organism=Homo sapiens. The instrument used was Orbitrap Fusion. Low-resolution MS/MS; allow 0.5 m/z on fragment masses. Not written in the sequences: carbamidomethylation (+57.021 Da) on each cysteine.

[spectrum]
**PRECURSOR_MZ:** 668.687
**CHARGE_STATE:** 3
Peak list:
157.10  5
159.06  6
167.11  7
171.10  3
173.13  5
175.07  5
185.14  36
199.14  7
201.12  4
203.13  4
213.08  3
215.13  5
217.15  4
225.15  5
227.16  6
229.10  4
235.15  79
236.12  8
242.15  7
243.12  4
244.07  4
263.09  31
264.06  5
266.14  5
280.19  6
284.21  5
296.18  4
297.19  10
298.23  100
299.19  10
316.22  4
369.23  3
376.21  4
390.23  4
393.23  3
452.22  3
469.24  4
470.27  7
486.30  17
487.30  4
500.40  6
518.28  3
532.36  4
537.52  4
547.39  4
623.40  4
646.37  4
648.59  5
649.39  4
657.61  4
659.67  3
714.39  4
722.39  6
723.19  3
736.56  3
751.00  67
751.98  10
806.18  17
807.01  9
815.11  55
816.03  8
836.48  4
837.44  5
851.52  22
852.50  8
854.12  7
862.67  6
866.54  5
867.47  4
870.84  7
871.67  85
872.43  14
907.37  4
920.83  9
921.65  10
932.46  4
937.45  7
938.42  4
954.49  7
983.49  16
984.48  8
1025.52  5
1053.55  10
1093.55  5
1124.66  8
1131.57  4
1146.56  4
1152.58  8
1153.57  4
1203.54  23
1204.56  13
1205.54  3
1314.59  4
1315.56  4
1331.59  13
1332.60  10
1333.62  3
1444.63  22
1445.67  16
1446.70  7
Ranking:
1) YVLQGFFR[Label:13C(6)15N(4)]PSETVGDLR[Label:13C(6)15N(4)], almost certain, 99%
Modifications: a heavy SILAC label on R8 and a heavy SILAC label on R17; Protein match: Tether containing UBX domain for GLUT4 (ASPSCR1, Q9BZE9)
Peak assignments: 185.14: y1 | 298.23: y2 | 470.27: y4 | 983.49: y9 | 722.39: y12²⁺ | 751.00: y13²⁺ | 815.11: y14²⁺ | 871.67: y15²⁺ | 920.83: y16²⁺ | 263.09: b2 | 376.21: b3 | 854.12: b15²⁺ | 452.22: y4-H2O | 806.18: y14-H2O²⁺ | 486.30: b4-H2O | 837.44: b7-H2O | 235.15: a2 | 984.48: y9 iso1